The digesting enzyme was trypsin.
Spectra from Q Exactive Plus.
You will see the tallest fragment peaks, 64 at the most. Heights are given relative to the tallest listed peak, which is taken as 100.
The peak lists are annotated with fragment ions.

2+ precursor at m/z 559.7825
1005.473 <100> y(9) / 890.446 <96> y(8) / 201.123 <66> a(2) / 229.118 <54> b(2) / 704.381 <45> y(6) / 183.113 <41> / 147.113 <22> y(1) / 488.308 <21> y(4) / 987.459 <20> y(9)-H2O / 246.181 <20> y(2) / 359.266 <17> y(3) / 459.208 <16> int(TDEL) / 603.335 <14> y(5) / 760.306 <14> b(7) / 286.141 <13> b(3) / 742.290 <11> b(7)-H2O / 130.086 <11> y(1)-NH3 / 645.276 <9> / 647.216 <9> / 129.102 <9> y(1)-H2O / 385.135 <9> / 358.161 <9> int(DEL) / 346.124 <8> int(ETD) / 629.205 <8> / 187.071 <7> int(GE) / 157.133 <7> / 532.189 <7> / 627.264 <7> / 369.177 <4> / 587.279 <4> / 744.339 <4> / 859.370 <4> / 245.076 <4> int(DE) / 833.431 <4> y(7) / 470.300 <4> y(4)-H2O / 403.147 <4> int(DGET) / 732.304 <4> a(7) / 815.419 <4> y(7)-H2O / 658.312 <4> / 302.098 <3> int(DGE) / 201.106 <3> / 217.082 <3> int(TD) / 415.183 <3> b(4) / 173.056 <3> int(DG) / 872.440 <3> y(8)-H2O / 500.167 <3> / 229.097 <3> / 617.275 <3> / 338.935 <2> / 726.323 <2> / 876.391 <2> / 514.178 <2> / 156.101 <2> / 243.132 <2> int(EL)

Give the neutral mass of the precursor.
M = (m/z − 1.00728) × 2 = 1117.550 Da.

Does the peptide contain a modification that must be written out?
No, nothing to report.

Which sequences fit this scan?
#1 IDGETDELVK (secure)

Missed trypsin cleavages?
Zero missed sites.

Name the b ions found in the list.
b2, b3, b4 and b7.

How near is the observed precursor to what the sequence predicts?
The theoretical value, m/z 559.7824, yields a relative error of +0.1 ppm.

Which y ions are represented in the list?
y1, y2, y3, y4, y5, y6, y7, y8 and y9.